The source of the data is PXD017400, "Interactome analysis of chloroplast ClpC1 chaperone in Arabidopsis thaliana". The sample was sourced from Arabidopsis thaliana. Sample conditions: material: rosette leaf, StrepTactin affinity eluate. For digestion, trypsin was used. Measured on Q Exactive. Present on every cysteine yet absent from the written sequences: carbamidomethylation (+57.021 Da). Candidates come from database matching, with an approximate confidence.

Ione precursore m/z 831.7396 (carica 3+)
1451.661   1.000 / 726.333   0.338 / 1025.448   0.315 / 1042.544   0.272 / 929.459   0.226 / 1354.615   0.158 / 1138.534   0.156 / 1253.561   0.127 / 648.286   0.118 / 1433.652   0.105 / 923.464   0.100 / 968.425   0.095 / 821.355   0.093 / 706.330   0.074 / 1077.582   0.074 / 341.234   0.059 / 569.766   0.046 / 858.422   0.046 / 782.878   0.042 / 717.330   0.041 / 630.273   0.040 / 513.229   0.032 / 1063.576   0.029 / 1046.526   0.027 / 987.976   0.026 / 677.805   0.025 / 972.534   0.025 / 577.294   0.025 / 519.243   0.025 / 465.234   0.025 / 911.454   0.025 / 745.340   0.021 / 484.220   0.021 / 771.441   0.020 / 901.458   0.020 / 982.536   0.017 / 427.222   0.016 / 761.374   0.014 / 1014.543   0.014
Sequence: TSDSKEPIAIPTDLGFDENCKR [very high, 99%]
Modifications: only the fixed ones
Elemental formula: C105H169N29O39S
Theoretical neutral mass: 2492.1853 Da
Measured neutral mass: 2492.197 Da
Annotated peaks:
1451.661	y12
726.333	y12^2
1025.448	y8
1042.544	b10
929.459	b9
1354.615	y11
1138.534	y9
1253.561	y10
648.286	b6
1433.652	y12-H2O
923.464	y16^2
968.425	y7
821.355	y6
706.330	y5
569.766	y9^2
858.422	b8
782.878	y13^2
717.330	y12-H2O^2
630.273	b6-H2O
513.229	y8^2
987.976	y17^2
677.805	y11^2
577.294	y4
519.243	b5
465.234	b9^2
911.454	b9-H2O
745.340	b7
427.222	IPTD internal
1014.543	a10